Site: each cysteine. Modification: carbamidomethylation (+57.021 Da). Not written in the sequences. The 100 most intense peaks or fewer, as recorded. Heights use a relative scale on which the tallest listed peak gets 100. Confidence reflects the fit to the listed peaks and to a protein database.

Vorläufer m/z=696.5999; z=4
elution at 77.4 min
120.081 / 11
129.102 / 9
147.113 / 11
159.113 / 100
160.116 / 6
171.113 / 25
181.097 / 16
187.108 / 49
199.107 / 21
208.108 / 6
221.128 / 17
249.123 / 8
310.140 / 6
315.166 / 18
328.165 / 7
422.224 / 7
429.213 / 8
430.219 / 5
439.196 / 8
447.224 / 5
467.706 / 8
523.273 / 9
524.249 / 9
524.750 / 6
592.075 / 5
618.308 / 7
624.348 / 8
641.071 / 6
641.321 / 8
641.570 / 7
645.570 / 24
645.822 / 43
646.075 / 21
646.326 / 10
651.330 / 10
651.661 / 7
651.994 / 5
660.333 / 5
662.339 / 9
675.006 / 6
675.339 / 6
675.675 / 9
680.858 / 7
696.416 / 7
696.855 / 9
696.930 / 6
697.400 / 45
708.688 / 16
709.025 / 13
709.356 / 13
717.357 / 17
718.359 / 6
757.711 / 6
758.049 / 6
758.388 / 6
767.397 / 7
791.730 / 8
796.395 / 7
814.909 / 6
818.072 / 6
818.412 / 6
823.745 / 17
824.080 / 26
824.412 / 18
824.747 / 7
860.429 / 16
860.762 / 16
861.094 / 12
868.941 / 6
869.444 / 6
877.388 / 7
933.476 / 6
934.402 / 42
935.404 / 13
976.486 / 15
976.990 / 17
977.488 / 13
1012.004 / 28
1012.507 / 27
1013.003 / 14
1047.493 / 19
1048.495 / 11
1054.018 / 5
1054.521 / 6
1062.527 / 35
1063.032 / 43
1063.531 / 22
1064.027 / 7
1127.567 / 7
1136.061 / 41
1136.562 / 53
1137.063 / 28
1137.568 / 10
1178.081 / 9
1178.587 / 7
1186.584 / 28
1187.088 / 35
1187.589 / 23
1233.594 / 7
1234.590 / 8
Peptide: SVQPTFTASQYRALSVLGCGHTSSTK [99%]
Molecular formula: C119H191N35O40S
Calculated mass: 2782.3708 Da
Precursor error: -0.1 ppm
Share of listed intensity explained: 76%
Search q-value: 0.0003
Peptide ends: one end was not made by the enzyme
Residues whose order the peaks leave open: S1-V2, S9-L14, S15-V16, S23-T25
Fragment assignments: y1 +K = 147.113; y4 +SST = 422.224; y5 +T = 523.273; y7 +GH = 717.357; y8 +C = 877.388; y8^2 = 439.196; y9 +G = 934.402; y9^2 = 467.706; y10^2 +L = 524.249; y12 +SV = 1233.594; y18^2 = 976.486; y18^3 = 651.330; y19^2 +A = 1012.004; y19^3 = 675.006; y20^3 +T = 708.688; y21^2 +F = 1136.061; y21^3 = 757.711; y22^2 +T = 1186.584; y23^3 +P = 823.745; b2 +SV = 187.108; b3 +Q = 315.166; b6 +PTF = 660.333; b16^2 = 868.941; b20^2 = 1062.527; y1-H2O = 129.102; y22-NH3^2 = 1178.081; b14-NH3^2 = 767.397; b16-NH3^2 = 860.429; b20-NH3^2 = 1054.018; a2 = 159.113; internal-LG = 171.113; internal-PT-H2O = 181.097; internal-PT = 199.107; internal-TF-CO = 221.128; internal-TF = 249.123; internal-PTFT = 447.224; immonium F = 120.081; a2 M+1 = 160.116; y10^2 M+1 = 524.750; y18^3 M+1 = 651.661; y18^3 M+2 = 651.994; y19^3 M+1 = 675.339; y19^3 M+2 = 675.675; y20^3 M+1 = 709.025; y20^3 M+2 = 709.356; y7 M+1 = 718.359; y21^3 M+1 = 758.049; y21^3 M+2 = 758.388; y23^3 M+1 = 824.080; y23^3 M+2 = 824.412; y23^3 M+3 = 824.747; b16^2 M+1 = 869.444; y9 M+1 = 935.404; y18^2 M+1 = 976.990; y18^2 M+2 = 977.488; y19^2 M+1 = 1012.507; y19^2 M+2 = 1013.003; b20-NH3^2 M+1 = 1054.521; b20^2 M+1 = 1063.032; b20^2 M+2 = 1063.531; b20^2 M+3 = 1064.027; y21^2 M+1 = 1136.562; y21^2 M+2 = 1137.063; y21^2 M+3 = 1137.568; y22-NH3^2 M+1 = 1178.587; y22^2 M+1 = 1187.088; y22^2 M+2 = 1187.589; y12 M+1 = 1234.590

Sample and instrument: Digest: trypsin. Mass spectrometer: Orbitrap Exploris 480. Fragmentation method: HCD.